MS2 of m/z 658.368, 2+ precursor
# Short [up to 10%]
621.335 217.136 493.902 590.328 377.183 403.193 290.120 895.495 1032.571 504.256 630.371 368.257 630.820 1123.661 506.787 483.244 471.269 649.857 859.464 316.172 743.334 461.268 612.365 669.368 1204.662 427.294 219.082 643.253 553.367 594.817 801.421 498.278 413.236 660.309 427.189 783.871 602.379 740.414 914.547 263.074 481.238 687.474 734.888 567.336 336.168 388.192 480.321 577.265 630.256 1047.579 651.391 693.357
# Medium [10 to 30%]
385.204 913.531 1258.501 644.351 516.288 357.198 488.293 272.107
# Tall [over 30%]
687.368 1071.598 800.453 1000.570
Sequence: LMASLLPESLNK, near certain, 99%
Modified residues: none | Monoisotopic mass: 1314.7217 Da | Matched intensity: 49% | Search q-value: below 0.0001 | Precursor neutral mass: 1314.721 Da | Order not fixed by the main ion series: L1-M2, P7-E8, S9-K12
Annotation:
mz,ion
687.368,y6
1071.598,y10
800.453,y7
1000.570,y9
913.531,y8
516.288,b5
488.293,a5
217.136,a2
403.193,b4
649.857,prec-NH3(2+)
316.172,b3
461.268,y4
669.368,y6-H2O
498.278,b5-H2O

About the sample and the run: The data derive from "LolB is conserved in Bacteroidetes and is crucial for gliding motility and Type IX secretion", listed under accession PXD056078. The material is from Flavobacterium johnsoniae. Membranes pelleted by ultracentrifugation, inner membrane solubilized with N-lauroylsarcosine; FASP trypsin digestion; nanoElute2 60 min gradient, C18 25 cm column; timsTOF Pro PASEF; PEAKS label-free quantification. Proteolytic enzyme: trypsin. Acquired on timsTOF Pro.